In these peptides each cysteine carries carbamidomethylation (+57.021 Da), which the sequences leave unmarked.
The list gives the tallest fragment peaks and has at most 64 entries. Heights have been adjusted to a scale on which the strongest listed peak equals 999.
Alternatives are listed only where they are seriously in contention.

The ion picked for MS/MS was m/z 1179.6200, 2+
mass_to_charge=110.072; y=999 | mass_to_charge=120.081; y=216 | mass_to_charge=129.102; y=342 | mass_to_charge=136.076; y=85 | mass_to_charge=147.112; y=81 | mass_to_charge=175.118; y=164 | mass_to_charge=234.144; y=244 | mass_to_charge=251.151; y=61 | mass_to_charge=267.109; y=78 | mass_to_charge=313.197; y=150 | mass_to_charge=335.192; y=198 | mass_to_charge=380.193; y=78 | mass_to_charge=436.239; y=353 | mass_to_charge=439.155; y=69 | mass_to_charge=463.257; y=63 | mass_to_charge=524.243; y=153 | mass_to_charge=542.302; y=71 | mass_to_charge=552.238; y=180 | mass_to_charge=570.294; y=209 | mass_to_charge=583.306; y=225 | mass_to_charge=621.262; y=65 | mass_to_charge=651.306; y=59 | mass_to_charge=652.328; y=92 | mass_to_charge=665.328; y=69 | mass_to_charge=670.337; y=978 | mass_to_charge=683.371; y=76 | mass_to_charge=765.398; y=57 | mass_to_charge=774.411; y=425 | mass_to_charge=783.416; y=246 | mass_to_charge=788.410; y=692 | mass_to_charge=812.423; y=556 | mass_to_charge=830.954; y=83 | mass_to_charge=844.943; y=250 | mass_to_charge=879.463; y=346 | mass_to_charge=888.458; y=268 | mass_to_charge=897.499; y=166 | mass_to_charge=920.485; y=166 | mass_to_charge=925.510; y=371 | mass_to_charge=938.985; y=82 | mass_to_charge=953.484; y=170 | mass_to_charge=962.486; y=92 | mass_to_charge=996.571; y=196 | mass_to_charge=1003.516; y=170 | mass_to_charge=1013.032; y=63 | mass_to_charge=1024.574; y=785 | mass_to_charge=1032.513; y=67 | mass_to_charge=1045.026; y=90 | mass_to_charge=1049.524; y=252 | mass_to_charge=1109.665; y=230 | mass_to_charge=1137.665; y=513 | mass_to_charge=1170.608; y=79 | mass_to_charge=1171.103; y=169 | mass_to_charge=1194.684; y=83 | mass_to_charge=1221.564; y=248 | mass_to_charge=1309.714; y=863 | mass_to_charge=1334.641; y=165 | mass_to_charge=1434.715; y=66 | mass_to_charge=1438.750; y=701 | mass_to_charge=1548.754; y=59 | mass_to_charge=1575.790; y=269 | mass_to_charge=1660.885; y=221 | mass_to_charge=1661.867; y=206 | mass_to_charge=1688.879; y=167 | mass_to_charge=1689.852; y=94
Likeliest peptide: VGRQELEIVIGDEHISFTTSK
How sure: 99%
Mods: none | Elemental formula: C103H168N28O35 | Calculated monoisotopic mass: 2357.2227 Da | Mass error: +1.2 ppm | Explained intensity: 84% | Residues the ladder does not order: V1-R3, Q4-E5
Labelled peaks: y1 at 147.112, y2 at 234.144, y3 at 335.192, y4 at 436.239, y5 at 583.306, y6 at 670.337, y7 at 783.416, y8 at 920.485, y9 at 1049.524, y11 at 1221.564, y12 at 1334.641, b3 at 313.197, b5 at 570.294, b6 at 683.371, b7 at 812.423, b8 at 925.510, b9 at 1024.574, b10 at 1137.665, b11 at 1194.684, b12 at 1309.714, b13 at 1438.750, b14 at 1575.790, b14²⁺ at 788.410, b15 at 1688.879, b15²⁺ at 844.943, b16²⁺ at 888.458, y6-H2O at 652.328, y9-NH3 at 1032.513, y14-NH3²⁺ at 765.398, b16-H2O²⁺ at 879.463, b17-NH3²⁺ at 953.484, b18-H2O²⁺ at 1003.516, a2 at 129.102, a5 at 542.302, a10 at 1109.665, a15 at 1660.885, precursor-H2O²⁺ at 1170.608, precursor-NH3²⁺ at 1171.103, int HI at 251.151, int EH at 267.109, int EHI at 380.193, int GDEH at 439.155, imm. H at 110.072, imm. F at 120.081

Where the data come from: The sample originates from Homo sapiens. The enzyme used for digestion was trypsin. Fragmentation: HCD.